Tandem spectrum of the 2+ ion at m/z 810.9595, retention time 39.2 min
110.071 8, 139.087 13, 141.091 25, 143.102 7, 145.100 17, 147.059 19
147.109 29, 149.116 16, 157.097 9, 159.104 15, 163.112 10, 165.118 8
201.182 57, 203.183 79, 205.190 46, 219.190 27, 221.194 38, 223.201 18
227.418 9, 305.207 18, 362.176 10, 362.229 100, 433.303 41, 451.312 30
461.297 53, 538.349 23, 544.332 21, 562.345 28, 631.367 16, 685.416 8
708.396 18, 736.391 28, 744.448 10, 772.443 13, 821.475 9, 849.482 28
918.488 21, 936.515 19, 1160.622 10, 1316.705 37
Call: (itraq8)-GVTC(pam)LSFSK(itraq8)
Reliability: 90%
Alternatives: none close
Chemical formula: C58[13C]14H121N17[15N]2O20S | Error: -7.5 ppm | From protein: WD40 repeat-containing protein SMU1 (SMU1, A0A8C2S371) | Position in protein: 583-591 | Taxon: Capra hircus | Precursor neutral mass: 1619.904 Da
Fragment ions: 362.229 is b1, 433.303 is a2, 451.312 is y1, 461.297 is b2, 538.349 is y2, 544.332 is b3-H2O, 562.345 is b3, 685.416 is y3, 708.396 is a4, 736.391 is b4, 772.443 is y4, 821.475 is a5, 849.482 is b5, 918.488 is b6-H2O, 936.515 is b6, 1160.622 is y7

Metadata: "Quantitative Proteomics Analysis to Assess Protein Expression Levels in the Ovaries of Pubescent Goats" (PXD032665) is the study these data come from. The origin of the sample is Capra hircus. Recorded for this sample: strain: Anhui white goat; material: ovary; itraq mix: prepubertal and pubertal ovaries. The peptides come from proteins digested with trypsin. The spectra were recorded on Q Exactive HF.